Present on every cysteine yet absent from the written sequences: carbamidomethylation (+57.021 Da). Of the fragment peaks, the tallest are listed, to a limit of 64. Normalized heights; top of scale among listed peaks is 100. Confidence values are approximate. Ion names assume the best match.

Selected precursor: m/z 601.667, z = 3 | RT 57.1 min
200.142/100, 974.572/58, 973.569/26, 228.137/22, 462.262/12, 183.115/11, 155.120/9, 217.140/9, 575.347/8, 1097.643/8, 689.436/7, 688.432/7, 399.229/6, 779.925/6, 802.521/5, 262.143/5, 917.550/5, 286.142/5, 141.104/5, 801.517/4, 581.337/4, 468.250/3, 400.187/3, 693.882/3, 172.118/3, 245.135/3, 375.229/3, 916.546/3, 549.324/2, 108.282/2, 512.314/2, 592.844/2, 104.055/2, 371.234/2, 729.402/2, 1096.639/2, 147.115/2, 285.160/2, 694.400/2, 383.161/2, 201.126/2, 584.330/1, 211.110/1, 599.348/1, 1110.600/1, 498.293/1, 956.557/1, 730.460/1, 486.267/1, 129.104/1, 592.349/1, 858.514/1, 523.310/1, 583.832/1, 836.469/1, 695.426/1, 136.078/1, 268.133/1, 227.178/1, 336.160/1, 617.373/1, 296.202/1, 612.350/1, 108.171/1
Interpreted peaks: 104.055 = M immonium | 136.078 = Y immonium | 217.140 = a2 | 245.135 = b2 | 498.293 = y8(2+) | 612.350 = y10(2+) | 617.373 = y5 | 693.882 = y11(2+) | 729.402 = y12(2+) | 730.460 = y6 | 779.925 = y13(2+) | 836.469 = y14(2+) | 858.514 = y7 | 1110.600 = y9
Top hit: MLTAYIDHQIEVLTR [0.90]
Mods: none
Intensity explained: 9%
Bond coverage: 10 of 14
Taxon: Carnobacterium divergens
Residues the ladder does not order: E11-R15
Probably co-isolated: NIGDIIISIDK (2+), giving 147.115 = y1 | 228.137 = b2 | 262.143 = y2 | 285.160 = b3 | 375.229 = y3 | 400.187 = b4 | 462.262 = y4 | 575.347 = y5 | 688.432 = y6 | 801.517 = y7 | 916.546 = y8 | 973.569 = y9

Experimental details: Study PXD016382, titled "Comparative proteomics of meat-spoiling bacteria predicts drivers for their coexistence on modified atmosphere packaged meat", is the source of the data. Digestion protease: trypsin. Fragmentation by HCD; spectra measured on Q Exactive HF-X.